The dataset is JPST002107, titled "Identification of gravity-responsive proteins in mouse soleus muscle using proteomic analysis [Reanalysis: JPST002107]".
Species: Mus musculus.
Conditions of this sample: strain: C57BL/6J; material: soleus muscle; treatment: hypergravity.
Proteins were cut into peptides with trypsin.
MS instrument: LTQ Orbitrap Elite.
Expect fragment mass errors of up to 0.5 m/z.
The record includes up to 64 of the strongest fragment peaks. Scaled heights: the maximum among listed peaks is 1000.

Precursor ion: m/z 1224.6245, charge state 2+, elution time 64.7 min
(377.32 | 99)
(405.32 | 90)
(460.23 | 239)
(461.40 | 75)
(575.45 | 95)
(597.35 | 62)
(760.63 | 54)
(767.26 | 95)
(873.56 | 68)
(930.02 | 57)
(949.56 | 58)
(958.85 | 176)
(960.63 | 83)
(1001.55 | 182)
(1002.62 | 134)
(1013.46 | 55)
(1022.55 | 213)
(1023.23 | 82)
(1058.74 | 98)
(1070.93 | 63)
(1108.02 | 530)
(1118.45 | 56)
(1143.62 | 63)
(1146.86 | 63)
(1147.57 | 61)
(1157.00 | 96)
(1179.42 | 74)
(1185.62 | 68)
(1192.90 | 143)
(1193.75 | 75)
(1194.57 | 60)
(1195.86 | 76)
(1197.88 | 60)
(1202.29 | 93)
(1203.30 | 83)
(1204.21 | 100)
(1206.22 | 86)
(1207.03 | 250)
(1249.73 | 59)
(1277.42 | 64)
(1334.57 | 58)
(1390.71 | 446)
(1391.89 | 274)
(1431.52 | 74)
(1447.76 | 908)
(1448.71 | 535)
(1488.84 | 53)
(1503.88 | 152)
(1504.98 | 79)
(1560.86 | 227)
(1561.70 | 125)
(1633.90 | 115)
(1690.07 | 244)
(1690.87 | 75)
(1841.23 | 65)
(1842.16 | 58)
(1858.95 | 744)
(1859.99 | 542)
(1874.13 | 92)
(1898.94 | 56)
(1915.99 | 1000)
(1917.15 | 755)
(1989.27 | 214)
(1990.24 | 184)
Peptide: YAGLKPEELPTC(+57.02)ESLK(+57.02)DTIAR (confidence 80%); YAGLKPEELPTC(+57.02)ESLKD(+57.02)TIAR (confidence 5%)
Localization is not certain.
Source protein: Phosphoglycerate mutase 2 (Pgam2, O70250)
Precursor neutral mass: 2447.234 Da
Peaks accounted for (best match):
mz,ion
377.32,a4
405.32,b4
460.23,y4
461.40,y4 13C
575.45,y5
760.63,y6
873.56,y7
949.56,y16-H2O++
958.85,y16++
960.63,y8
1001.55,b9
1002.62,b9 13C
1013.46,y17-H2O++
1022.55,y17++
1108.02,y19++
1249.73,y10
1447.76,y12
1448.71,y12 13C
1488.84,b13
1560.86,y13
1561.70,y13 13C
1690.07,y14
1874.13,b16
1898.94,y16-NH3
1915.99,y16
1917.15,y16 13C